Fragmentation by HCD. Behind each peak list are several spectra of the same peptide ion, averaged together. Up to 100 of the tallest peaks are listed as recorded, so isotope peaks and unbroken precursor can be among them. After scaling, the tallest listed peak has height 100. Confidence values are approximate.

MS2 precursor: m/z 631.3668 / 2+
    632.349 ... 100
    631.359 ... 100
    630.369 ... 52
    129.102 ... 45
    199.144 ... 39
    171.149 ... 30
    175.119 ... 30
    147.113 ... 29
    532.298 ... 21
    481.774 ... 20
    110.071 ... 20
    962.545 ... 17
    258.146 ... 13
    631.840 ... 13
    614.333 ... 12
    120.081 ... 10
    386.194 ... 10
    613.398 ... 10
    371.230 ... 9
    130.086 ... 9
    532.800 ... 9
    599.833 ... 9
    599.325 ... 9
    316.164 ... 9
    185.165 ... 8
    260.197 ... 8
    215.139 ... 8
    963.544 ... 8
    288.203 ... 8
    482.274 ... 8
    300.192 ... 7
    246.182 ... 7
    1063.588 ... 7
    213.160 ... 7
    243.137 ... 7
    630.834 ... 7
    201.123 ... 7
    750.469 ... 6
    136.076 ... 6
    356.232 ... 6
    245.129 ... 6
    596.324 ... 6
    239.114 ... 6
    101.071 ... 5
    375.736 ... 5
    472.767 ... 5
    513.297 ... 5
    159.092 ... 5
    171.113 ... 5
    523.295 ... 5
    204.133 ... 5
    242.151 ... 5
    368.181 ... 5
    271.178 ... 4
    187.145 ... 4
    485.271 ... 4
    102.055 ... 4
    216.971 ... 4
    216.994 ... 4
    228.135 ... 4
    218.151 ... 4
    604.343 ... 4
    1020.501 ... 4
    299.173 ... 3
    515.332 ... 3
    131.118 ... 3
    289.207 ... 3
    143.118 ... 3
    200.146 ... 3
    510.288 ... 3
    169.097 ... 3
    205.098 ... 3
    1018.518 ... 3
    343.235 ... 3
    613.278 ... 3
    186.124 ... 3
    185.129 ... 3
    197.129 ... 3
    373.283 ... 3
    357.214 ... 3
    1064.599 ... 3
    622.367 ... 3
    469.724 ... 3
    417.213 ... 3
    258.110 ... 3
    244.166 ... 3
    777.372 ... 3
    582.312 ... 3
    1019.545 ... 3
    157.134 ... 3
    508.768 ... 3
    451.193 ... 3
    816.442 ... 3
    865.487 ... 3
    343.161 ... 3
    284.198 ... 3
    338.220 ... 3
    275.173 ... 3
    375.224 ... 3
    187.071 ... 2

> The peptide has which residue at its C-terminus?
Lysine, written K.

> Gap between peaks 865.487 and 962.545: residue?
Spacing 97.058 -> proline (P), residue mass 97.053.

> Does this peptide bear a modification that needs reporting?
No modifications to list.

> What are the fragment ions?
147.113 y1; 613.398 y6; 750.469 y7; 375.736 y7++; 865.487 y8; 962.545 y9; 481.774 y9++; 1063.588 y10; 532.298 y10++; 199.144 b2; 300.192 b3; 129.102 y1-H2O; 130.086 y1-NH3; 472.767 y9-H2O++; 523.295 y10-H2O++; 316.164 b6-H2O++; 171.149 a2; 622.367 precursor-H2O++; 631.359 precursor++; 242.151 internal-LAG; 451.193 internal-TPDH; 110.071 imm(H); 200.146 b2 isotope; 482.274 y9++ isotope; 532.800 y10++ isotope; 963.544 y9 isotope; 1064.599 y10 isotope

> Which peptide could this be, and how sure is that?
VVTPDHPLAGKK
P(correct): 99%

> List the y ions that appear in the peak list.
y1, y6, y7, y8, y9 and y10.

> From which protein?
HTH-type transcriptional regulator CysB (cysB, P0A9F3), residues 171 to 182.

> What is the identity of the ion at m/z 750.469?
The peak at m/z 750.469 belongs to y7, i.e. the last 7 residues (HPLAGKK), charge 1+.

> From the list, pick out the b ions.
b2 and b3.